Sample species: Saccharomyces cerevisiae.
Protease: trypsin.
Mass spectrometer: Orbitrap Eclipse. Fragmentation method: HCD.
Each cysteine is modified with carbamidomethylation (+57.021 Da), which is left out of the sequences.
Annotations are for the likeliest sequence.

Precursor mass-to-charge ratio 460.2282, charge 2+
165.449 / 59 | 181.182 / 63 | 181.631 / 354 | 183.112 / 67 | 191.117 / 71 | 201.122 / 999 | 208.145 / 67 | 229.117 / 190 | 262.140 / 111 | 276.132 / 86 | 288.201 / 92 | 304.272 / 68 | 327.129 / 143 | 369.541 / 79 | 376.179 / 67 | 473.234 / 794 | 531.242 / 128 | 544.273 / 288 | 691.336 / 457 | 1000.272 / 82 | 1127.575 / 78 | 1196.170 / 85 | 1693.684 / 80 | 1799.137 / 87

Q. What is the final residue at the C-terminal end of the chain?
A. The residue is lysine (K).

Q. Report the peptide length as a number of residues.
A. Residue count: 8.

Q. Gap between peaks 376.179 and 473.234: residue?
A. Gap: 97.055 | Match: proline (P) | Residue mass: 97.053

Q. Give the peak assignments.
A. 262.140 [y2], 376.179 [y3], 473.234 [y4], 691.336 [y6], 229.117 [b2], 544.273 [b5], 201.122 [a2], 327.129 [int(PND)]

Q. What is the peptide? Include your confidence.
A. DLFAPNDK
Reliability: near certain, 99%